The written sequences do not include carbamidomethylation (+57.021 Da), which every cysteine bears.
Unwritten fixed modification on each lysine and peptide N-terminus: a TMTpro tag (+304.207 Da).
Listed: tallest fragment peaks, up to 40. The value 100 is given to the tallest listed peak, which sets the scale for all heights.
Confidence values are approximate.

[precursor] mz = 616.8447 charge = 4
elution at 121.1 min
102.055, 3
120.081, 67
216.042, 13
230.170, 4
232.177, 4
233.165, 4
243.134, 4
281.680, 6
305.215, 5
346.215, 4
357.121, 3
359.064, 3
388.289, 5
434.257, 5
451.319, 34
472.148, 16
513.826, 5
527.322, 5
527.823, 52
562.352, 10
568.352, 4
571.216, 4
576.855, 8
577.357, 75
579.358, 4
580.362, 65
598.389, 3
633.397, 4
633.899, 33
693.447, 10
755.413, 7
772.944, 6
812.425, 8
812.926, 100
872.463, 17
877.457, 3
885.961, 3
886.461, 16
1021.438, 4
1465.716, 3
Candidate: ETSKVIY(+79.97)DFIEK
P(correct): 0.99
Competing matches: n/a
PTMs: phosphorylation on Y7 | Molecular formula: C92[13C]21H182N17[15N]6O34P | Mass error: +0.5 ppm | Cleavages seen: 9 of 11 | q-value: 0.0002 | From protein: Actin nucleation-promoting factor WASL (WASL, O00401) | Organism: Homo sapiens | Stretches of unproven order: T2-K4
Peaks accounted for:
102.055, 3 "imm. E"
120.081, 67 "imm. F"
216.042, 13 "imm. Y(ph)"
230.170, 4 "?"
232.177, 4 "?"
233.165, 4 "?"
243.134, 4 "int(IE)"
281.680, 6 "y2-18(2+)"
305.215, 5 "intact tag"
346.215, 4 "?"
357.121, 3 "int(IY(+79.97))"
359.064, 3 "int(Y(+79.97)D)"
388.289, 5 "?"
434.257, 5 "b1"
451.319, 34 "y1"
472.148, 16 "int(IY(+79.97)D)"
513.826, 5 "?"
527.322, 5 "?"
527.823, 52 "b4(2+)"
562.352, 10 "y2-18"
568.352, 4 "b5-18(2+)"
571.216, 4 "int(VIY(+79.97)D)"
576.855, 8 "?"
577.357, 75 "b5(2+)"
579.358, 4 "?"
580.362, 65 "y2"
598.389, 3 "?"
633.397, 4 "?"
633.899, 33 "b6(2+)"
693.447, 10 "y3"
755.413, 7 "b7(2+)"
772.944, 6 "?"
812.425, 8 "?"
812.926, 100 "b8(2+)"
872.463, 17 "?"
877.457, 3 "b9-18(2+)"
885.961, 3 "?"
886.461, 16 "b9(2+)"
1021.438, 4 "?"
1465.716, 3 "?"

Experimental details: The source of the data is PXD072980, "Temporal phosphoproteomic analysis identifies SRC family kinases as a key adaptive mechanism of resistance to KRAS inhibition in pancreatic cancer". Sample species: Homo sapiens. Tryptic peptides TMT-labelled and pooled; phosphotyrosine immunoprecipitation (4G10, PT66) then Fe-NTA cleanup; C18 capillary nanoLC, DDA on Orbitrap Exploris 480; crude total peptides run on Q Exactive Plus for channel normalisation. Sample details: material: pancreatic cancer cells. The enzyme used for digestion was trypsin. Instrument and fragmentation method: Orbitrap Exploris 480, HCD.